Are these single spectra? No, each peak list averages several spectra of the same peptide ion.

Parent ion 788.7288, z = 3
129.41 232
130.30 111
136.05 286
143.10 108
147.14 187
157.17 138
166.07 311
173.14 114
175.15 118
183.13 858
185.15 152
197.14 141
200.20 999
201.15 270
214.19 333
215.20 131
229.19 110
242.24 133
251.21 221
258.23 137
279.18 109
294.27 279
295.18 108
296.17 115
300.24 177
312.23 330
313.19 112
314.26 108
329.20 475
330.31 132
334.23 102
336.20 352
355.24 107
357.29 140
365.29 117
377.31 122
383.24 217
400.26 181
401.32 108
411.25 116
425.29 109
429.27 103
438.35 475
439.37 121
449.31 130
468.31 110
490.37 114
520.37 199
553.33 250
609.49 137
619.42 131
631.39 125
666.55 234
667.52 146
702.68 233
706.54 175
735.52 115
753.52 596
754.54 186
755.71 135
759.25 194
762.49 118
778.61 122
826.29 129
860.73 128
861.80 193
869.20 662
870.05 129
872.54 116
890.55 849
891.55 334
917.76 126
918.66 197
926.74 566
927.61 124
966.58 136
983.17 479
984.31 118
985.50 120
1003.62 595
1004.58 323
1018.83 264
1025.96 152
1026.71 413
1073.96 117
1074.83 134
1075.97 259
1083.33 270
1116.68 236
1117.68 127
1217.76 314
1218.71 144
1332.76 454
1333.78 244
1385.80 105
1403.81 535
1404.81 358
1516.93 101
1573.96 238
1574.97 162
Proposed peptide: AQEALDYGLADTILHSLDGSFK
Est. probability: 0.99
Mods: none | Molecular formula: C105H162N26O36 | Calculated mass: 2363.1645 Da | Matched intensity: 60% | Bond coverage: 19 of 21 | Residues the ladder does not order: A1-Q2, G19-S20
Marked peaks: 200.20 is b2; 183.13 is b2-NH3; 890.55 is y8; 869.20 is y16 2+; 753.52 is y7; 1003.62 is y9; 926.74 is y17 2+; 1403.81 is y13; 983.17 is y18 2+; 329.20 is b3; 438.35 is y4; 1332.76 is y12; 1404.81 is y13 13C; 891.55 is y8 13C; 312.23 is b3-NH3; 1004.58 is y9 13C; 1217.76 is y11; 136.05 is imm(Y); 294.27 is y2; 1083.33 is y20 2+; 1018.83 is y19 2+; 553.33 is y5; 1333.78 is y12 13C; 1573.96 is y15; 1116.68 is y10; 666.55 is y6; 702.68 is y13 2+; 383.24 is b4-NH3; 147.14 is y1; 754.54 is y7 13C; 400.26 is b4; 1574.97 is y15 13C; 1218.71 is y11 13C; 609.49 is y11 2+; 1117.68 is y10 13C; 377.31 is y7 2+; 439.37 is y4 13C; 872.54 is y8-H2O; 1385.80 is y13-H2O; 1516.93 is y14

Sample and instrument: Sample source (organism): Zea mays. Acquired with HCD fragmentation. Fragment tolerance: 0.5 m/z.